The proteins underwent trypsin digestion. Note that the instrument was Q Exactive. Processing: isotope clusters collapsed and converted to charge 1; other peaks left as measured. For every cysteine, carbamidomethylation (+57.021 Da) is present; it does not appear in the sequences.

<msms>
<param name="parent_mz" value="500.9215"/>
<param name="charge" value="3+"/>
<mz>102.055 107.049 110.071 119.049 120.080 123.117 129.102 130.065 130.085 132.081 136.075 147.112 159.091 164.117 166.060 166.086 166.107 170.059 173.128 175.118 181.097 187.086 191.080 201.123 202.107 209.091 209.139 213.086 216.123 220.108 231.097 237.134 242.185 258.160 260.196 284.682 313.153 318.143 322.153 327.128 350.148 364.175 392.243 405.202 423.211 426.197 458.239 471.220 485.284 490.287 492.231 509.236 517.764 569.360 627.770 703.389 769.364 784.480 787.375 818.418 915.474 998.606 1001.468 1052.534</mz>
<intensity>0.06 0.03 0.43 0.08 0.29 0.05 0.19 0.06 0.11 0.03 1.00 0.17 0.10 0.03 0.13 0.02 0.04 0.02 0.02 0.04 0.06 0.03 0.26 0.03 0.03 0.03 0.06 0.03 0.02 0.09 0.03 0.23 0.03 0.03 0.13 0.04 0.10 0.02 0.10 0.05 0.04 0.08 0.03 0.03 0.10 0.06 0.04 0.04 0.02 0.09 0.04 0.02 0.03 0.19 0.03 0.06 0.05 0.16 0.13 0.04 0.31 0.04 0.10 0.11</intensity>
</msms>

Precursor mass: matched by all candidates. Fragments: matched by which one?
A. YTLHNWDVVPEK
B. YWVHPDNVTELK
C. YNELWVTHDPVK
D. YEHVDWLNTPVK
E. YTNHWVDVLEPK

B, namely YWVHPDNVTELK. Matches (b and y ions) = 1 for A, 9 for B, 1 for C, 1 for D and 1 for E.

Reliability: 99%
Annotated peaks:
147.112	y1
260.196	y2
490.287	y4
703.389	y6
818.418	y7
915.474	y8
458.239	y8(2+)
1052.534	y9
350.148	b2
129.102	y1-H2O
130.085	y1-NH3
242.185	y2-H2O
237.134	y4-NH3(2+)
517.764	y9-H2O(2+)
322.153	a2
173.128	internal-VT-CO
201.123	internal-VT
213.086	internal-PD
231.097	internal-TE
327.128	internal-PDN
423.211	internal-WVH
426.197	internal-PDNV
102.055	imm. E
110.071	imm. H
136.075	imm. Y
159.091	imm. W